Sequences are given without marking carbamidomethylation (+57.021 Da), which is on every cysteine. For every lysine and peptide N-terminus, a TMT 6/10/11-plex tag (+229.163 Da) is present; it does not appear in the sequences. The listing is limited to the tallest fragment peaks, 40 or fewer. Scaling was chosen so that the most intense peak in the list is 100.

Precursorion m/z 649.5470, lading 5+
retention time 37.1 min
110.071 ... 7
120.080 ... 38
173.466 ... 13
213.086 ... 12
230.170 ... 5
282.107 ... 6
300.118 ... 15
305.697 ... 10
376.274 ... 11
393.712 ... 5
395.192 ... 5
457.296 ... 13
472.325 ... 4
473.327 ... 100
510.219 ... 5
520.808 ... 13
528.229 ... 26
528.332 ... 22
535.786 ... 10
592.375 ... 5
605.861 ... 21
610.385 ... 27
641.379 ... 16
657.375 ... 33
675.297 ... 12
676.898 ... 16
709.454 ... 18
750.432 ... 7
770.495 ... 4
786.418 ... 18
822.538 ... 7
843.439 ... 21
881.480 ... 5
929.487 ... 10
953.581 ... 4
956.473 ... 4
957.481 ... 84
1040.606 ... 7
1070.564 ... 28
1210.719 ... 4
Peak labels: 110.071 is H immonium, 120.080 is F immonium, 213.086 is internal-PD, 230.170 is intact tag, 282.107 is internal-PDS-H2O, 300.118 is internal-PDS, 305.697 is y3++, 376.274 is y1, 457.296 is b2, 473.327 is y2, 520.808 is y7++, 528.229 is internal-PDSLD, 528.332 is b3, 592.375 is y3-H2O, 605.861 is y9++, 610.385 is y3, 641.379 is y10++, 657.375 is b4, 675.297 is internal-PDSLDF, 676.898 is y11++, 709.454 is y4, 750.432 is y12++, 786.418 is b5, 822.538 is y5, 843.439 is b6, 881.480 is y14++, 929.487 is a7, 953.581 is y6, 957.481 is b7, 1040.606 is y7, 1070.564 is b8, 1210.719 is y9
Candidate: NIAEEGNIPDSLDFFAAGLSMIVHPK
Posterior probability: 99%
Other candidates: none found
PTMs: only the fixed ones; Molecular formula: C141[13C]8H233N33[15N]2O43S; Theoretical neutral mass: 3242.7051 Da; Mass error: -2.0 ppm; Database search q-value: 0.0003; Organism: Chaetomium thermophilum; Precursor neutral mass: 3242.699 Da

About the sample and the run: The sample comes from Thermochaetoides thermophila. Recorded for this sample: strain: CGMCC 3.17990; material: mycelium; medium: CCM medium; time: 3 days growth; temperature: 30, 50 and 55 °C mixed in one TMT set; fraction: 12. Proteins were proteolysed with trypsin. Instrument = Q Exactive Plus; fragmentation = HCD.